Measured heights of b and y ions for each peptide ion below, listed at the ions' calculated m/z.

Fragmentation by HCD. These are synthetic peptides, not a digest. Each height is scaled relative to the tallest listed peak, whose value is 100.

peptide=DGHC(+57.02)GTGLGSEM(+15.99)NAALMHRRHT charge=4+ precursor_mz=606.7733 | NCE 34
(120.07 | 22) <y1>
(129.07 | 3) <y2(2+)>
(173.06 | 3) <b2>
(207.12 | 13) <y3(2+)>
(257.12 | 12) <y2>
(285.17 | 1) <y4(2+)>
(310.11 | 38) <b3>
(314.61 | 1) <b6(2+)>
(343.12 | 9) <b7(2+)>
(353.70 | 2) <y5(2+)>
(399.66 | 4) <b8(2+)>
(413.23 | 4) <y3>
(419.22 | 6) <y6(2+)>
(428.17 | 4) <b9(2+)>
(451.89 | 4) <y11(3+)>
(470.15 | 22) <b4>
(475.76 | 13) <y7(2+)>
(494.91 | 3) <y12(3+)>
(511.28 | 51) <y8(2+)>
(523.92 | 6) <y13(3+)>
(527.17 | 8) <b5>
(546.80 | 47) <y9(2+)>
(603.82 | 100) <y10(2+)>
(628.21 | 13) <b6>
(677.33 | 68) <y11(2+)>
(685.24 | 91) <b7>
(741.86 | 27) <y12(2+)>
(785.37 | 22) <y13(2+)>
(798.32 | 25) <b8>
(813.88 | 47) <y14(2+)>
(855.34 | 16) <b9>
(942.37 | 4) <b10>

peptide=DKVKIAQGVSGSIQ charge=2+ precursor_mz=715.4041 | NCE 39
(147.08 | 100) <y1>
(244.13 | 49) <b2>
(260.16 | 25) <y2>
(343.20 | 38) <b3>
(420.75 | 4) <b8(2+)>
(470.28 | 4) <b9(2+)>
(471.29 | 15) <b4>
(513.80 | 2) <b10(2+)>
(542.31 | 5) <b11(2+)>
(584.38 | 17) <b5>
(655.41 | 13) <b6>
(783.47 | 16) <b7>
(840.49 | 21) <b8>
(939.56 | 16) <b9>
(1026.59 | 4) <b10>
(1083.62 | 4) <b11>
(1170.65 | 11) <b12>

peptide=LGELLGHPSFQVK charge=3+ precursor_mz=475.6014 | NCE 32
(147.11 | 14) <y1>
(171.11 | 22) <b2>
(246.18 | 9) <y2>
(300.16 | 37) <b3>
(353.20 | 6) <y6(2+)>
(374.24 | 3) <y3>
(413.24 | 4) <b4>
(421.73 | 13) <y7(2+)>
(450.24 | 12) <y8(2+)>
(506.78 | 21) <y9(2+)>
(521.31 | 5) <y4>
(563.32 | 18) <y10(2+)>
(608.34 | 12) <y5>
(627.85 | 8) <y11(2+)>
(656.36 | 45) <y12(2+)>
(705.39 | 100) <y6>
(842.45 | 8) <y7>
(899.47 | 30) <y8>
(1012.56 | 9) <y9>
(1125.64 | 2) <y10>

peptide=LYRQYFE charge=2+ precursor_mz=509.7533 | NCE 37
(148.06 | 95) <y1>
(277.15 | 10) <b2>
(295.13 | 38) <y2>
(433.26 | 82) <b3>
(561.31 | 73) <b4>
(724.38 | 100) <b5>
(742.35 | 67) <y5>
(871.45 | 19) <b6>
(905.42 | 92) <y6>

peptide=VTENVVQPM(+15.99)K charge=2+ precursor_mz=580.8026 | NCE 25
(147.11 | 7) <y1>
(201.12 | 35) <b2>
(294.15 | 3) <y2>
(330.17 | 3) <b3>
(391.20 | 100) <y3>
(444.21 | 24) <b4>
(480.74 | 11) <y8(2+)>
(519.26 | 31) <y4>
(531.27 | 19) <y9(2+)>
(543.28 | 32) <b5>
(618.33 | 75) <y5>
(642.35 | 11) <b6>
(717.40 | 18) <y6>
(770.40 | 13) <b7>
(831.44 | 36) <y7>
(960.48 | 48) <y8>
(1014.49 | 2) <b9>
(1061.53 | 14) <y9>

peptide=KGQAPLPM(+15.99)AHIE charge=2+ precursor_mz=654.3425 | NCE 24
(148.06 | 6) <y1>
(186.12 | 3) <b2>
(261.14 | 15) <y2>
(314.18 | 6) <b3>
(385.22 | 32) <b4>
(398.20 | 12) <y3>
(420.23 | 1) <b8(2+)>
(462.24 | 3) <y8(2+)>
(469.24 | 5) <y4>
(482.27 | 1) <b5>
(524.27 | 100) <b10(2+)>
(561.78 | 2) <y10(2+)>
(580.82 | 100) <b11(2+)>
(590.29 | 2) <y11(2+)>
(595.36 | 23) <b6>
(713.33 | 28) <y6>
(826.41 | 2) <y7>
(839.44 | 3) <b8>
(910.48 | 9) <b9>
(923.47 | 35) <y8>
(994.50 | 8) <y9>
(1047.54 | 7) <b10>
(1179.58 | 10) <y11>

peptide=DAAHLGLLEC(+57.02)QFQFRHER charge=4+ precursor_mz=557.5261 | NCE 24
(175.12 | 1) <y1>
(187.07 | 4) <b2>
(339.68 | 4) <b7(2+)>
(372.70 | 1) <y5(2+)>
(395.17 | 2) <b4>
(396.22 | 10) <b8(2+)>
(436.54 | 18) <y9(3+)>
(436.73 | 4) <y6(2+)>
(460.75 | 11) <b9(2+)>
(479.55 | 10) <y10(3+)>
(508.25 | 4) <b5>
(510.26 | 26) <y7(2+)>
(517.25 | 17) <y11(3+)>
(540.76 | 2) <b10(2+)>
(565.27 | 13) <b6>
(574.29 | 34) <y8(2+)>
(611.65 | 1) <y14(3+)>
(654.31 | 100) <y9(2+)>
(657.33 | 2) <y15(3+)>
(678.36 | 62) <b7>
(681.01 | 13) <y16(3+)>
(704.69 | 2) <y17(3+)>
(718.83 | 84) <y10(2+)>
(775.37 | 11) <y11(2+)>
(791.44 | 24) <b8>
(860.42 | 1) <y13(2+)>
(920.48 | 11) <b9>

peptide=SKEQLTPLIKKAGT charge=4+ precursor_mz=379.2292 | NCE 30
(120.07 | 24) <y1>
(177.09 | 2) <y2>
(216.13 | 19) <b2>
(276.52 | 5) <y8(3+)>
(309.20 | 4) <y6(2+)>
(344.19 | 4) <b6(2+)>
(345.18 | 7) <b3>
(365.74 | 9) <y7(2+)>
(376.22 | 18) <y4>
(414.27 | 100) <y8(2+)>
(464.79 | 35) <y9(2+)>
(473.24 | 12) <b4>
(504.31 | 26) <y5>
(586.32 | 4) <b5>
(617.40 | 29) <y6>
(730.48 | 13) <y7>
(827.53 | 7) <y8>

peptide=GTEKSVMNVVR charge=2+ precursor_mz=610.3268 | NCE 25
(175.12 | 11) <y1>
(274.19 | 6) <y2>
(416.21 | 11) <b4>
(466.77 | 36) <y8(2+)>
(487.30 | 8) <y4>
(503.25 | 11) <b5>
(531.29 | 28) <y9(2+)>
(581.82 | 8) <y10(2+)>
(602.31 | 19) <b6>
(618.34 | 36) <y5>
(717.41 | 31) <y6>
(804.44 | 100) <y7>
(932.53 | 17) <y8>
(946.47 | 6) <b9>
(1045.53 | 8) <b10>
(1061.58 | 6) <y9>

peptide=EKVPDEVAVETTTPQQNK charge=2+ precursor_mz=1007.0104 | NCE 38
(147.11 | 3) <y1>
(258.14 | 29) <b2>
(261.16 | 10) <y2>
(357.21 | 73) <b3>
(389.21 | 12) <y3>
(517.27 | 2) <y4>
(614.33 | 100) <y5>
(698.34 | 4) <b6>
(715.37 | 19) <y6>
(816.42 | 12) <y7>
(868.44 | 2) <b8>
(917.47 | 12) <y8>
(1046.51 | 18) <y9>
(1145.58 | 12) <y10>
(1216.62 | 17) <y11>
(1444.73 | 2) <y13>